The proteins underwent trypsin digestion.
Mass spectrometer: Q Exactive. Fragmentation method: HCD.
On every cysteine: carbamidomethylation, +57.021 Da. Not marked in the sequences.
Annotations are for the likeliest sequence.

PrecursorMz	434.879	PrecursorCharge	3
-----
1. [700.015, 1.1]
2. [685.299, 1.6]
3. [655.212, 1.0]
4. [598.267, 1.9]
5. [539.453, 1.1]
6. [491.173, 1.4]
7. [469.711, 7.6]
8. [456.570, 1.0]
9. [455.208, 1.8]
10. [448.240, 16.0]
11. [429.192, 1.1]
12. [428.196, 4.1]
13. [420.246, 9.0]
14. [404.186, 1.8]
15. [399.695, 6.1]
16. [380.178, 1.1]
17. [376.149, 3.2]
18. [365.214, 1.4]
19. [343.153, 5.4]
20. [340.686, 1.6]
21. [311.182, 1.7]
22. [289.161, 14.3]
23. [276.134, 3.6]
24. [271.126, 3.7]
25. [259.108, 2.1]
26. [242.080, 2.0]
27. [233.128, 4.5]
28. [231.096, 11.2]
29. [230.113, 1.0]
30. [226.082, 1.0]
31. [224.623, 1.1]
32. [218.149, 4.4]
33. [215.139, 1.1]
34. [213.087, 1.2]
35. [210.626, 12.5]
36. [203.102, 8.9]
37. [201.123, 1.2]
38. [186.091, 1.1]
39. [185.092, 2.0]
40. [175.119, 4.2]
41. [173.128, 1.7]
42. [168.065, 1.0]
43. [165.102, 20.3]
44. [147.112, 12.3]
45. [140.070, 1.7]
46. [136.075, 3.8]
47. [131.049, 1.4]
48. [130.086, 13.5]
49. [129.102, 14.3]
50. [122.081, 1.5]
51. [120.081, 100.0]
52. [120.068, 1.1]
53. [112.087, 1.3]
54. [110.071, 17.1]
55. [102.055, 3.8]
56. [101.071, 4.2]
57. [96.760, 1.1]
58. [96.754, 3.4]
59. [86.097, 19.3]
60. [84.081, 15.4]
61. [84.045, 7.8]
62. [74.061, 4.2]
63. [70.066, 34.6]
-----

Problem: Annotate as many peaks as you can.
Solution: P immonium at 70.07 | y1(2+) at 74.06 | K-NH3 immonium at 84.08 | H immonium at 110.07 | R-NH3 immonium at 112.09 | F immonium at 120.08 | y1-H2O at 129.10 | y1-NH3 at 130.09 | Y immonium at 136.08 | y1 at 147.11 | y2-NH3 at 201.12 | y2 at 218.15 | b4(2+) at 224.62 | b3 at 311.18 | y3 at 365.21 | internal-PYD at 376.15 | a4 at 420.25 | y7(2+) at 428.20 | b4 at 448.24 | b8(2+) at 469.71 | internal-PYDD at 491.17

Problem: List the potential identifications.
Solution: RGPHPYDDFAK
How sure: near certain, 99%